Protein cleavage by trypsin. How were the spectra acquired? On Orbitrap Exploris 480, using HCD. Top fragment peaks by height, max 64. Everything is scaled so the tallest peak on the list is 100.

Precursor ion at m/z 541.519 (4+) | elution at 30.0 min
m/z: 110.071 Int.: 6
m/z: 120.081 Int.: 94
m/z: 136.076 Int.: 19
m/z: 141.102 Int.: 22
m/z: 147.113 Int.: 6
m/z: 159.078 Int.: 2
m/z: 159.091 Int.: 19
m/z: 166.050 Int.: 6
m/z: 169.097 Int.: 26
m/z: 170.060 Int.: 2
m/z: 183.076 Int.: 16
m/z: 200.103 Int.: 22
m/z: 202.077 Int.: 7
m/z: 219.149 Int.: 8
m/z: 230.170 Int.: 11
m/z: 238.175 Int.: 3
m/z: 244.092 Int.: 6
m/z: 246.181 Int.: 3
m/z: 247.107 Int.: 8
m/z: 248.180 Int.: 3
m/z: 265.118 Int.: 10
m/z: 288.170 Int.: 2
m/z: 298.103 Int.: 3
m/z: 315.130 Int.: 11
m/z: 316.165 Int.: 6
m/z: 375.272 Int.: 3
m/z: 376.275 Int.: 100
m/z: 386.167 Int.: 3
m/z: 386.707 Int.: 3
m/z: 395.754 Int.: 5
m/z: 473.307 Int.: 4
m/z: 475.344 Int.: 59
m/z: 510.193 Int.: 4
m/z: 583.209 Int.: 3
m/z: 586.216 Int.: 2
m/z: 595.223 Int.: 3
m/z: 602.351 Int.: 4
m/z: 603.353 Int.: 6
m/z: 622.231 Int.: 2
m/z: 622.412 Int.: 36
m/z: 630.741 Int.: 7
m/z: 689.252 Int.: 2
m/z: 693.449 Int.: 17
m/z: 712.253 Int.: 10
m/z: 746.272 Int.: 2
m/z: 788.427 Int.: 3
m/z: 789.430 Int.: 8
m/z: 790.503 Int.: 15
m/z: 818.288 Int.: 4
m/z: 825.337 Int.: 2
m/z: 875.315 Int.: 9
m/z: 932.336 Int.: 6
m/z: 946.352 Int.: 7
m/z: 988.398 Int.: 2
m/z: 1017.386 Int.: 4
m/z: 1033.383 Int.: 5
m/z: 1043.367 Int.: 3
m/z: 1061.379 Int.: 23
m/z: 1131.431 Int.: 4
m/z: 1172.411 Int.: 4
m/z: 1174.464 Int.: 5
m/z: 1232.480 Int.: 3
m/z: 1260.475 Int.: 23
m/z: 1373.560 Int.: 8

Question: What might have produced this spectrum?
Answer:
- AQDAYSDHENEIPAFVK[TMT6plex] (prob. 0.99)

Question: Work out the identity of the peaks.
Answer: 110.07: H immonium, 120.08: F immonium, 136.08: Y immonium, 141.10: int PA-CO, 169.10: int PA, 183.08: b2-NH3, 200.10: b2, 230.17: cleaved tag, 238.18: y2(2+), 244.09: int QD, 298.10: b3-NH3, 315.13: b3, 316.17: int PAF, 376.28: y1, 386.17: b4, 395.75: y5(2+), 475.34: y2, 510.19: int HENE, 622.23: b11-NH3(2+), 622.41: y3, 630.74: b11(2+), 693.45: y4, 790.50: y5, 1017.39: b9, 1131.43: b10, 1232.48: a11, 1260.48: b11, 1373.56: b12

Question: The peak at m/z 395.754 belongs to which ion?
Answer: For m/z 395.754, the assignment is y5(2+): the last 5 residues (PAFVK), charge 2+.

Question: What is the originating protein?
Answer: Cytochrome c (EU348_18240, A0A411DRL5, Chryseobacterium indologenes), residues 48 to 64; it is shared, with other genes numbering 4.

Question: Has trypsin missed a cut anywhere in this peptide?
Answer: It has none.